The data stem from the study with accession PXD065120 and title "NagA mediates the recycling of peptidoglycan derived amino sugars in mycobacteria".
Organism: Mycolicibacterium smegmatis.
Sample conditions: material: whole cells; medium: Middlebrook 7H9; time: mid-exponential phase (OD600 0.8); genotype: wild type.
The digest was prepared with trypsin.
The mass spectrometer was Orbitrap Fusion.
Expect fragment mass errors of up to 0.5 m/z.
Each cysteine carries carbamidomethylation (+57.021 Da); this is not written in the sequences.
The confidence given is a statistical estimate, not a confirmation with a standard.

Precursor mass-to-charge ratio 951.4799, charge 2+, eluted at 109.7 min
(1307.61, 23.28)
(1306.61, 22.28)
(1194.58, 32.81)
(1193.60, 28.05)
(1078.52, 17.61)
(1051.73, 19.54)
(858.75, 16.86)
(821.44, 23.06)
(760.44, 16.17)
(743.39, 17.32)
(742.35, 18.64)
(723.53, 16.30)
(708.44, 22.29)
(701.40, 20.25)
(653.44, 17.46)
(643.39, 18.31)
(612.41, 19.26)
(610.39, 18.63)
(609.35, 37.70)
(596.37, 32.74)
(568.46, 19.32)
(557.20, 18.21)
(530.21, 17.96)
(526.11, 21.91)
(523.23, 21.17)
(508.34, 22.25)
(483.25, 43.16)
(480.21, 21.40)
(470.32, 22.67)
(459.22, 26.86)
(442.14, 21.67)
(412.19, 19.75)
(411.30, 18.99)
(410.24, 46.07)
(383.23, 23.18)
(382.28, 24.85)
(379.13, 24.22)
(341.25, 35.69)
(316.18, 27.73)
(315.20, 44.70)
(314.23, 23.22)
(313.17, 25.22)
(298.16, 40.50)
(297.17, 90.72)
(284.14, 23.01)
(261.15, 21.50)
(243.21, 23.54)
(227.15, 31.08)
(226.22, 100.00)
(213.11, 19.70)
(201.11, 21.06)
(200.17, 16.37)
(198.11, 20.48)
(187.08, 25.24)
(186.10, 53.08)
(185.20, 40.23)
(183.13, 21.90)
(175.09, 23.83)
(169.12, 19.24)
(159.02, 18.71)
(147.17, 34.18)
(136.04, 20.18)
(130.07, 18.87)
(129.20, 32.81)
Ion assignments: y1 +K = 147.17 | y3 +MT = 379.13 | y4 +E = 508.34 | y5 +T = 609.35 | y6 +V = 708.44 | y7 +L = 821.44 | y10 +AAD = 1078.52 | y11 +D = 1193.60 | y12 +I = 1306.61 | y16^2+ = 858.75 | b2 +DA = 187.08 | b3 +P = 284.14 | b4 +Q = 412.19 | b5 +A = 483.25 | b6 +L = 596.37 | b12 = 1194.58 | y1-H2O = 129.20 | b2-H2O = 169.12 | a2 = 159.02 | y5 iso1 = 610.39
Best hit: DAPQALIDAADLVTEMTK 99%
Modified residues: none; Mass error: +0.0 ppm; Cleavages seen: 13 of 17; Observed mass: 1900.945 Da